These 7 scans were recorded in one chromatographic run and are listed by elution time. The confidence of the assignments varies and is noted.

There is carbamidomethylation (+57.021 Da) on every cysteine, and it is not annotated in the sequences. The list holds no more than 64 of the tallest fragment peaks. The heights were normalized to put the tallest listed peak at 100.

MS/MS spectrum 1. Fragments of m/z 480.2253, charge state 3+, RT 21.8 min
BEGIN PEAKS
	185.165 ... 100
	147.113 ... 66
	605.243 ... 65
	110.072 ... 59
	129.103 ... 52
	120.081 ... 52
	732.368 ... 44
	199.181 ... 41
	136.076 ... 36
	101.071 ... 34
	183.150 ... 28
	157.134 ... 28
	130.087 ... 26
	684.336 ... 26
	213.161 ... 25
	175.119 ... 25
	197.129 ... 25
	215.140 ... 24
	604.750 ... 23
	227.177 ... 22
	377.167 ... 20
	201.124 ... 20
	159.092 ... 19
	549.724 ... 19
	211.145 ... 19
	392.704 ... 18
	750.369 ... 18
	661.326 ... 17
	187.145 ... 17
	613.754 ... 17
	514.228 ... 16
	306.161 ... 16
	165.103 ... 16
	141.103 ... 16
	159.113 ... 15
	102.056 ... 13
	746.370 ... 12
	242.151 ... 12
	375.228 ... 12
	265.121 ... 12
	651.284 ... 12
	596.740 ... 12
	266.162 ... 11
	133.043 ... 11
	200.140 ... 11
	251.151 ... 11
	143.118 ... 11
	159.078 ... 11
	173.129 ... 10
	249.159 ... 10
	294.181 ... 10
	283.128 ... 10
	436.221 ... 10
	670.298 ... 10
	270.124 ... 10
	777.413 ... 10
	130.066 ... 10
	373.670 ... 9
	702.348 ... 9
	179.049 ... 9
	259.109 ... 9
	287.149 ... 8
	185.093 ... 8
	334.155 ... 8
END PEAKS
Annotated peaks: 377.167 y3; 514.228 y4; 651.284 y5; 549.724 y8++; 613.754 y9++; 670.298 y10++; 213.161 b2; 604.750 y9-H2O++; 605.243 y9-NH3++; 185.165 a2; 101.071 imm. Q; 110.072 imm. H; 133.043 imm. C(cam); 159.092 imm. W
Peptide: VIQWCTHHKDD
Certainty: 99%
Chemical formula: C62H91N19O19S

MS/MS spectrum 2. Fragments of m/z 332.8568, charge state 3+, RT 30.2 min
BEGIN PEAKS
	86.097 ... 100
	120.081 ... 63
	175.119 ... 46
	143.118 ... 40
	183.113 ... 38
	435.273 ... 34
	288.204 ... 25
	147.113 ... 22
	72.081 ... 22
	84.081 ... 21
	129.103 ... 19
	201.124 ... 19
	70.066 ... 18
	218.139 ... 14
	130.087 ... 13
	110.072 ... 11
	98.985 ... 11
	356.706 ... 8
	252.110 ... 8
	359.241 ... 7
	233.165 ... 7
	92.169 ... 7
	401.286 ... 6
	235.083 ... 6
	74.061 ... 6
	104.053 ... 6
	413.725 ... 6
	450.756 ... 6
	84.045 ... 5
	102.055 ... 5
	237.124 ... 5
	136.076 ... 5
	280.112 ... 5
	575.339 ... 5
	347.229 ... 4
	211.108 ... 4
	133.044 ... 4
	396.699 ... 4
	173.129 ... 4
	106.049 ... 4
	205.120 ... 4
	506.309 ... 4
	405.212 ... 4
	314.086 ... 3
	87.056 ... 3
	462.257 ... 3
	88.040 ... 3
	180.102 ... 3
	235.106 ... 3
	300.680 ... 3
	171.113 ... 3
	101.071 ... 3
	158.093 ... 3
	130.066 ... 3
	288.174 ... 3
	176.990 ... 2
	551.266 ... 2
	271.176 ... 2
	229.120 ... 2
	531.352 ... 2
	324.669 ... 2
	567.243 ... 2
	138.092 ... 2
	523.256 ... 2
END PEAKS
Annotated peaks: 147.113 y1; 74.061 y1++; 347.229 y3; 462.257 y4; 575.339 y5; 288.174 y5++; 356.706 y6++; 413.725 y7++; 171.113 b2; 129.103 y1-H2O; 130.087 y1-NH3; 405.212 y7-NH3++; 143.118 a2; 84.081 imm. K-NH3; 86.097 imm. L/I; 87.056 imm. N; 88.040 imm. D; 110.072 imm. H
Peptide: GLNHLDSLK
Certainty: 90%
Chemical formula: C43H73N13O14

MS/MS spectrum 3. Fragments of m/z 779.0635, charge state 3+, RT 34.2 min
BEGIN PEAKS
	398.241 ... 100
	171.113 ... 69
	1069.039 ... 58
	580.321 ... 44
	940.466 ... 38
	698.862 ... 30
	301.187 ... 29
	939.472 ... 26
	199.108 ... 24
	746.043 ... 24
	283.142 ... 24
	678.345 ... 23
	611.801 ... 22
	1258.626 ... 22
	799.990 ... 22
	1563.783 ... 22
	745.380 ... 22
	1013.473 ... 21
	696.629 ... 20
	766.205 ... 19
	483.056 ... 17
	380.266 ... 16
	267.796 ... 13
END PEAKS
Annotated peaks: 301.187 y3; 398.241 y4; 939.472 y9; 611.801 y12++; 1069.039 y21++; 745.380 y22+++; 199.108 b2; 580.321 b5; 698.862 b14++; 171.113 a2; 283.142 int(PQG)
Peptide: TPPQRPPPQGGPGQ[Deamidated]PQGMQPPGK
Certainty: 30%
Other possibilities: TPPQRPPPQGGPGQPQ[Deamidated]GMQPPGK 25%; TPPQRPPPQGGPGQPQGMQ[Deamidated]PPGK 25%; TPPQRPPPQ[Deamidated]GGPGQPQGMQPPGK 5%
These differ only in where the modification sits.

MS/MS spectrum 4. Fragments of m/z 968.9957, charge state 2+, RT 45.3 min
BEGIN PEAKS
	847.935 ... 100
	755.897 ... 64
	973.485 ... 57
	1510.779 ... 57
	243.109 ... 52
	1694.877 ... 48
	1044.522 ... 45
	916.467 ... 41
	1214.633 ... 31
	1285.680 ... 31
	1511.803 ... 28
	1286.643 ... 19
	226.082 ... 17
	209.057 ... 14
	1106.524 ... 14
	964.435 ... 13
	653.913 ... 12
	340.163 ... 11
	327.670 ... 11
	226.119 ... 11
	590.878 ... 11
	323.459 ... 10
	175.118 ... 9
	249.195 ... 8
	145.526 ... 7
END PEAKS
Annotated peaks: 175.118 y1; 916.467 y10; 973.485 y11; 1044.522 y12; 1214.633 y14; 1285.680 y15; 1510.779 y17; 755.897 y17++; 1694.877 y19; 847.935 y19++; 243.109 b2; 340.163 b3; 226.082 b2-NH3; 226.119 int(QP)
Peptide: NQPSPQAGLAGPGPAGYGAAR
Certainty: 90%
Chemical formula: C83H129N27O27

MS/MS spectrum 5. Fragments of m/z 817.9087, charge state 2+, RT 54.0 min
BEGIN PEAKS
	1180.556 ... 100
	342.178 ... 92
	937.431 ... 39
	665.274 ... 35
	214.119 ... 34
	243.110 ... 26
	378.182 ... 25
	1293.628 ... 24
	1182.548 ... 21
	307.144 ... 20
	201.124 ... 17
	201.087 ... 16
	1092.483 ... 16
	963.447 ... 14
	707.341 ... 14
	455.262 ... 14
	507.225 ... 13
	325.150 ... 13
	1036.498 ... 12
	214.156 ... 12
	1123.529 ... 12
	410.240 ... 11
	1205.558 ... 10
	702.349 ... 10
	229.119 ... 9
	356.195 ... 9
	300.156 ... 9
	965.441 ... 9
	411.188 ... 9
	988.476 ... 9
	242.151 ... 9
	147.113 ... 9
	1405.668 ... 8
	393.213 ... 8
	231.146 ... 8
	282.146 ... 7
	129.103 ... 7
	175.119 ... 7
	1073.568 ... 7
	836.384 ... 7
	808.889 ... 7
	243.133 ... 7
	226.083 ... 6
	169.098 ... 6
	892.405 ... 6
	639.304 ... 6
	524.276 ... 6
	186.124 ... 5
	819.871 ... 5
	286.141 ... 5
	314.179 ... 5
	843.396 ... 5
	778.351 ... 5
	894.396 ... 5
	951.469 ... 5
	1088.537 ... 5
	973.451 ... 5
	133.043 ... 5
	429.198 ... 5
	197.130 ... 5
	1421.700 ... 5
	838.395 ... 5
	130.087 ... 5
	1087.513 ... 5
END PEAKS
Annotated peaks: 147.113 y1; 307.144 y2; 378.182 y3; 507.225 y4; 707.341 y6; 836.384 y7; 937.431 y8; 1036.498 y9; 1123.529 y10; 1180.556 y11; 1293.628 y12; 1421.700 y13; 214.119 b2; 342.178 b3; 455.262 b4; 129.103 y1-H2O; 130.087 y1-NH3; 702.349 y13-H2O++; 325.150 b3-NH3; 186.124 a2; 201.087 int(Q[Deamidated]A); 201.124 int(VT); 214.156 int(QI-CO); 242.151 int(QI); 243.110 int(NQ); 243.133 int(LQ[Deamidated]); 356.195 int(NQI); 133.043 imm. C(cam)
Peptide: VNQIGSVTESLQ[Deamidated]ACK
Certainty: 65%
Other possibilities: VNQIGSVTESIQ[Deamidated]ACK 35%
I/L variants: identical fragment masses.

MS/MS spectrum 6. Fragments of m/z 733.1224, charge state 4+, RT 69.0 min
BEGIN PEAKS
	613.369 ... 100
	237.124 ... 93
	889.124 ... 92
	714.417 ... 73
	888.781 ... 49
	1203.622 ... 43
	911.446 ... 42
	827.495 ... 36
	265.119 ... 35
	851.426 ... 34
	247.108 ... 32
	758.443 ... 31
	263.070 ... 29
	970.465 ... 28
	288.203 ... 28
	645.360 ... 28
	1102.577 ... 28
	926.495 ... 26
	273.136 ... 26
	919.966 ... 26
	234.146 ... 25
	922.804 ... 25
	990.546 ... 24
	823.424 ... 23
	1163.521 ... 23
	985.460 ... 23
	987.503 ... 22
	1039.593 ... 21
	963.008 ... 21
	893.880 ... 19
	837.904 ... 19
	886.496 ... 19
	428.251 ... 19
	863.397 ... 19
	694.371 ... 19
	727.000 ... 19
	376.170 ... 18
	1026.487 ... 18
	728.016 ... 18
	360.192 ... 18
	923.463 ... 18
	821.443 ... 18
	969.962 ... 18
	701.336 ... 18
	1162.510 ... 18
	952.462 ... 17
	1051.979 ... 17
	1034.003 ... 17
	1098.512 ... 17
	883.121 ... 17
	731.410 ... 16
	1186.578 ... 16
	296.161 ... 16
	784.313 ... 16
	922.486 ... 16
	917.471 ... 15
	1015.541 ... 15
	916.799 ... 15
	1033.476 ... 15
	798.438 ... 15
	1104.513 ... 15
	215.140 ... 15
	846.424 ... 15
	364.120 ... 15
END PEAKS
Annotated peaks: 613.369 y5; 714.417 y6; 827.495 y7; 990.546 y8; 888.781 y23+++; 922.486 y24+++; 265.119 b2; 969.962 b17++; 701.336 b18+++; 247.108 b2-H2O; 360.192 b3-H2O; 237.124 a2; 296.161 int(PPT); 970.465 b17++ isotope
Peptide: YTLCSDNHGIKPPTPEQYLTPLQQK via the M+1 peak
Certainty: 40%
Other possibilities: YTLCSDN[Deamidated]HGIKPPTPEQYLTPLQQK 30%; YTLCSDNHGIKPPTPEQ[Deamidated]YLTPLQQK 10%

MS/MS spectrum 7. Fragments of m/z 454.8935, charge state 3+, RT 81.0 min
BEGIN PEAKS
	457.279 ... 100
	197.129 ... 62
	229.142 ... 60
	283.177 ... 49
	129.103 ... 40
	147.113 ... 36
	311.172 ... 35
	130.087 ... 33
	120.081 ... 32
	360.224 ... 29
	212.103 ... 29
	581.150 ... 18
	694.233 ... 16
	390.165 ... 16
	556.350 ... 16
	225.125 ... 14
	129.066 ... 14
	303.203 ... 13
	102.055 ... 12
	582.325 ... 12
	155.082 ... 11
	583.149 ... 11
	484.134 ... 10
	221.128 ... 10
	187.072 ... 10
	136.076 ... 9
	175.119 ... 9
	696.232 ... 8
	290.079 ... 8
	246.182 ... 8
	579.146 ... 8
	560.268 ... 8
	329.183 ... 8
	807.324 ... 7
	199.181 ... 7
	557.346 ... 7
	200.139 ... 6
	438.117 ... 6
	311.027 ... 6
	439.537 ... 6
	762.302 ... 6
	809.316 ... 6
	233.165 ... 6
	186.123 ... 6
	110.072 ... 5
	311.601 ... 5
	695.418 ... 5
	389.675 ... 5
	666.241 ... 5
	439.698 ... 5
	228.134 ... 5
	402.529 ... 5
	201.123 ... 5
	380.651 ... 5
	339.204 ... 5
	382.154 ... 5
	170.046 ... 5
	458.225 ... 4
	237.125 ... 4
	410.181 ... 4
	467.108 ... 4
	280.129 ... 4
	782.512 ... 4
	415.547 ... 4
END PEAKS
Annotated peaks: 147.113 y1; 246.182 y2; 303.203 y3; 360.224 y4; 457.279 y5; 229.142 y5++; 556.350 y6; 782.512 y8; 467.108 b4; 581.150 b5; 694.233 b6; 807.324 b7; 129.103 y1-H2O; 130.087 y1-NH3; 225.125 b2-NH3; 666.241 a6; 212.103 int(PGG); 311.172 int(VPGG)
Peptide: QIGDNLIVPGGVK with an iron(III) ion in place of three protons (+52.911 Da); the site is not settled
Certainty: 90%

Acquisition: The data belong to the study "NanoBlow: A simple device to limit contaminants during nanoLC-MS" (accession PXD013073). Organism of origin: Mus musculus. Conditions of this sample: material: brain tryptic digest; dose: 100 ng peptide injected. Digestion was done with trypsin. Setup: Q Exactive, HCD.